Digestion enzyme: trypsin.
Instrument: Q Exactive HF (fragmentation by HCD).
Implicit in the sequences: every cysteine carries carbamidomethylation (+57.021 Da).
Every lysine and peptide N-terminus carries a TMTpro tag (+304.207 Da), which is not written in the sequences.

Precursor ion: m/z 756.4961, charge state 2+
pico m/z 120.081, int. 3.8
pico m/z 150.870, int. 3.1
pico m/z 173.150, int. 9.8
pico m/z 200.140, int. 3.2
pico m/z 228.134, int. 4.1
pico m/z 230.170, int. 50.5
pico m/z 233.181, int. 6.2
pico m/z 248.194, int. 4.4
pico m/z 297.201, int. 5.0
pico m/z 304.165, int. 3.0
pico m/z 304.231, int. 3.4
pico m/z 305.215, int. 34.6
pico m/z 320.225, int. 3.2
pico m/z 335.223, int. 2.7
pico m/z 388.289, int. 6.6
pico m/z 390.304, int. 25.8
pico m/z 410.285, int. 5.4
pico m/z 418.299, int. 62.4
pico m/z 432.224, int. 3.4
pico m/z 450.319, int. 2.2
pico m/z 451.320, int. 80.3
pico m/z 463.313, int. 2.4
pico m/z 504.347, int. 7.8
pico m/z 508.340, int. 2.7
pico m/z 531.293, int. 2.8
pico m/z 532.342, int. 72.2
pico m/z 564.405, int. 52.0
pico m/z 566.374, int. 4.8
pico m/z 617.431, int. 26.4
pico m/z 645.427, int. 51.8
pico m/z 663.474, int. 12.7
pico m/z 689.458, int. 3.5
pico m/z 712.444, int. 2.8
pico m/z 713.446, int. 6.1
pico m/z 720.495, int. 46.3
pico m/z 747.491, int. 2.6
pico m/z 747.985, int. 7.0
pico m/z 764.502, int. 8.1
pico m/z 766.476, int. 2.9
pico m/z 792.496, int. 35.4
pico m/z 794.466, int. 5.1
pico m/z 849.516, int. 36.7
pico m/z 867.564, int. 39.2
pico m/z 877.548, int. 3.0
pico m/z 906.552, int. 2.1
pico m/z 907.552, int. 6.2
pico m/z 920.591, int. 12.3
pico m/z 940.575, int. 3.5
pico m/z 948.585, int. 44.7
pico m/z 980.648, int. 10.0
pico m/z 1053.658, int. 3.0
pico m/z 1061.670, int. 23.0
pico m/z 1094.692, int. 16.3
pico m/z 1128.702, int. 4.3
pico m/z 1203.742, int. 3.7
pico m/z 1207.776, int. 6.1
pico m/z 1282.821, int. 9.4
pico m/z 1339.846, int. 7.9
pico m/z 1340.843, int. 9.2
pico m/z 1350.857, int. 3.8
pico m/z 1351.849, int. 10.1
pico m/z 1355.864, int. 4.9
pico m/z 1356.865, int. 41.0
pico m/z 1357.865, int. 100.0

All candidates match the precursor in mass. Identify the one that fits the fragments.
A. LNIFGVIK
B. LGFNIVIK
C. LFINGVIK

Choose A, LNIFGVIK. Match counts for b and y ions: 14 for A, 8 for B and 10 for C.

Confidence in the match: 0.99
Peaks accounted for: imm. F 120.081, internal-NI-28 200.140, internal-NI 228.134, internal-FGV 304.165, tag ion 305.215, a1 390.304, b1 418.299, internal-NIFG 432.224, y1 451.320, a2 504.347, b2 532.342, y2 564.405, a3 617.431, b3 645.427, y3 663.474, y4 720.495, parent-18^2+ 747.491, parent-17^2+ 747.985, a4 764.502, b4 792.496, b5 849.516, y5 867.564, a6 920.591, b6 948.585, y6 980.648, b7 1061.670, y7 1094.692